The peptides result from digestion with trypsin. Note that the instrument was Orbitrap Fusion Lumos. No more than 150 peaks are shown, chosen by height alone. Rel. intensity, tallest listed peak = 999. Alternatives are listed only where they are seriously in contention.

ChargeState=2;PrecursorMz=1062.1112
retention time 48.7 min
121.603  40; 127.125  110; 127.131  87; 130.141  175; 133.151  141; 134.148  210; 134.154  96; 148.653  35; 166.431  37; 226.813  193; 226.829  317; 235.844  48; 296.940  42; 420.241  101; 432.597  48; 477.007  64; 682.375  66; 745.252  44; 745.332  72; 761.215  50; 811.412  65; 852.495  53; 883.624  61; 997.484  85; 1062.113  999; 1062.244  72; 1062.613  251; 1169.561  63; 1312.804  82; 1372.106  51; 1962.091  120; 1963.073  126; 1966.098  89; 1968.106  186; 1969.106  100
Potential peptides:
- [+304.2071]-DYVEGETAAK[+304.2071]K[+304.2071] | near certain
PTMs: a TMTpro tag on the N-terminus, a TMTpro tag on K10 and a TMTpro tag on K11; Precursor mass error: -0.6 ppm; Intensity explained: 60%; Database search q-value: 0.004; Observed mass: 2122.208 Da; Order not fixed by the main ion series: Y2-V3, G5-E6, T7-A8
Interpreted peaks: 883.62 [y2], 1312.80 [y7], 852.50 [y10++], 420.24 [b1], 682.38 [b3], 811.41 [b4], 997.48 [b6], 1169.56 [b8], 1062.11 [p++], 127.13 [reporter], 127.13 [reporter], 130.14 [reporter], 133.15 [reporter], 134.15 [reporter], 134.15 [reporter], 1062.61 [p++ isotope]